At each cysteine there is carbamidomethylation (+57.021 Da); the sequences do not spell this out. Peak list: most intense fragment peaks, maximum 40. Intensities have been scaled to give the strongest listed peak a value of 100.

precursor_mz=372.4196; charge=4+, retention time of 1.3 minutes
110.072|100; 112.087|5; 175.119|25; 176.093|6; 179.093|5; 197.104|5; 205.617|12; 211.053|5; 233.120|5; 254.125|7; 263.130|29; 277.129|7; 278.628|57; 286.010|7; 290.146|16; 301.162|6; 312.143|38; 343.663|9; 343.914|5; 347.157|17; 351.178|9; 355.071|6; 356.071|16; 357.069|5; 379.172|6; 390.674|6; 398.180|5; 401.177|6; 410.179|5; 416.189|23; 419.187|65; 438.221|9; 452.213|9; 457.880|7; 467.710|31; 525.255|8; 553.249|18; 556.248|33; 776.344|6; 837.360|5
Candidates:
1. DGSRHPGSHHEDR | 99%
PTMs: none | Monoisotopic mass: 1485.6457 Da | Explained intensity: 81% | Bond coverage: 10 of 12 | Protein's organism: Homo sapiens
Matched peaks: y1 +R (175.119); y2 +D (290.146); y3 +E (419.187); y4 +H (556.248); y4++ (278.628); y5++ +H (347.157); y6++ +S (390.674); y7 +G (837.360); y8++ +P (467.710); y8+++ (312.143); y12+++ (457.880); y12++++ (343.663); b4 (416.189); b5 +H (553.249); b5++ (277.129); y3-H2O (401.177); y7-H2O++ (410.179); b4-H2O (398.180); b8-H2O (776.344); a5 (525.255); int(GSR) (301.162); int(HPGS) (379.172); int(GSRH) (438.221); Imm-H (110.072); Imm-R-NH3 (112.087); y12++++ iso1 (343.914)

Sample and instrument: Species: Homo sapiens. Conditions of this sample: material: stimulated saliva; extract: LysC and trypsin digest; method: nano-LC C18 reversed phase, Q Exactive HF, top12 DDA HCD. The protease here was trypsin. The technique used to fragment the peptides was HCD.